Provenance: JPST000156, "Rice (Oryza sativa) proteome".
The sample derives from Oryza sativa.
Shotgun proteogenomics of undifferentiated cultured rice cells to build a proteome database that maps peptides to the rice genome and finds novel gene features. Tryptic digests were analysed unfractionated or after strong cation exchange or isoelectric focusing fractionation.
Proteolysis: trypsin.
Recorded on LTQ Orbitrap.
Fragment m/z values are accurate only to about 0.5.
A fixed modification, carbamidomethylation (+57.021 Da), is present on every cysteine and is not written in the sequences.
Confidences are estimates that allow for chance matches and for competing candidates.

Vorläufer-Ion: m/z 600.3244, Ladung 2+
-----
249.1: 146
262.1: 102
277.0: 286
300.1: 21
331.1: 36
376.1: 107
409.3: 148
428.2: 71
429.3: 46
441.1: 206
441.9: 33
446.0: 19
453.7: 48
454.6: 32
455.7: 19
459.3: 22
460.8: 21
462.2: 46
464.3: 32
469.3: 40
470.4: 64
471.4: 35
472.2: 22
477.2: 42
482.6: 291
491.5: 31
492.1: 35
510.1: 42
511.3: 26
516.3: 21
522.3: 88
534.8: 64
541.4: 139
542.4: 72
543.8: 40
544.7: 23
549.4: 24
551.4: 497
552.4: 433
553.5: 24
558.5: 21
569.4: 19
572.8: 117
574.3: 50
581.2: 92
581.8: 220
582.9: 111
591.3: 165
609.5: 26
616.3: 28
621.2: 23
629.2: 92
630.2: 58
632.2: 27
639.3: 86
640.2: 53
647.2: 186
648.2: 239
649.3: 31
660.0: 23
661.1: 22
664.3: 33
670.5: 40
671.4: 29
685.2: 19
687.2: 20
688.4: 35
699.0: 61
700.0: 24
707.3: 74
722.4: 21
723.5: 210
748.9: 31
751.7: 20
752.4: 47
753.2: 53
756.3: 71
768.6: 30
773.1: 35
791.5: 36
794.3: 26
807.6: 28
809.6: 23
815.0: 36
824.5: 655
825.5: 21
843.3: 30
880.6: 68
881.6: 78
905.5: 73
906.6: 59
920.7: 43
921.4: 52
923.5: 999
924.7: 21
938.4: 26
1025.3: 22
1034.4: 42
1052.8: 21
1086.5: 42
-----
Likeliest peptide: IYVTNSLFSR
Posterior probability: 0.99
Lower-ranked matches: none close
PTMs: none
Molecular formula: C55H86N14O16
Theoretical neutral mass: 1198.6346 Da
Error: -0.3 ppm
Share of listed intensity explained: 37%
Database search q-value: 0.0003
Source protein: Os01g0916400 protein (Os01g0916400, A0A8J8Y8E3)
Observed mass: 1198.634 Da
Stretches of unproven order: N5-S6, S9-R10
Assigned peaks: y2 = 262.1 | y3 = 409.3 | y4 = 522.3 | y6 = 723.5 | y7 = 824.5 | y8 = 923.5 | y9 = 1086.5 | b2 = 277.0 | b3 = 376.1 | b4 = 477.2 | b7 = 791.5 | b8 = 938.4 | y8-H2O = 905.5 | b4-H2O = 459.3 | b5-NH3 = 574.3 | b8-NH3 = 921.4 | a2 = 249.1 | y7 isotope = 825.5 | y8 isotope = 924.7